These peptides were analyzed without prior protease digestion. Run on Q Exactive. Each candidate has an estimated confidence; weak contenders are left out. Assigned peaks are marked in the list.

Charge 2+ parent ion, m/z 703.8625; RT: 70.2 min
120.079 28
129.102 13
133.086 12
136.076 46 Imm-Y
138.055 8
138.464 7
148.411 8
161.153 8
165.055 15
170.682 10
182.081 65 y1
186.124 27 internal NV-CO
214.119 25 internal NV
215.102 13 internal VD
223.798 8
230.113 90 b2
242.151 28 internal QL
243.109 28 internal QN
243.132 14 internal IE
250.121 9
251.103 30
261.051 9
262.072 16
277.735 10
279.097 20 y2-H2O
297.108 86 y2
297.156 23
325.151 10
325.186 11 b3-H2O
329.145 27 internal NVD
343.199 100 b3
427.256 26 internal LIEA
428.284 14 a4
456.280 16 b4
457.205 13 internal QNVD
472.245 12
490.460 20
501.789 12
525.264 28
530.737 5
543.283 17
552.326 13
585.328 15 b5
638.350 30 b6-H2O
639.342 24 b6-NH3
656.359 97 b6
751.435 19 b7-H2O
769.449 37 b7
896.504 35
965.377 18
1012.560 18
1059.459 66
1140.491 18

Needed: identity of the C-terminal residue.
Tyrosine, symbol Y.

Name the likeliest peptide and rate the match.
1. TQLIEALQNVDY: 0.99

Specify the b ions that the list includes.
b2, b3, b4, b5, b6 and b7.

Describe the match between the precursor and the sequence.
Compared with the calculated m/z (703.8617), the error amounts to +1.1 ppm.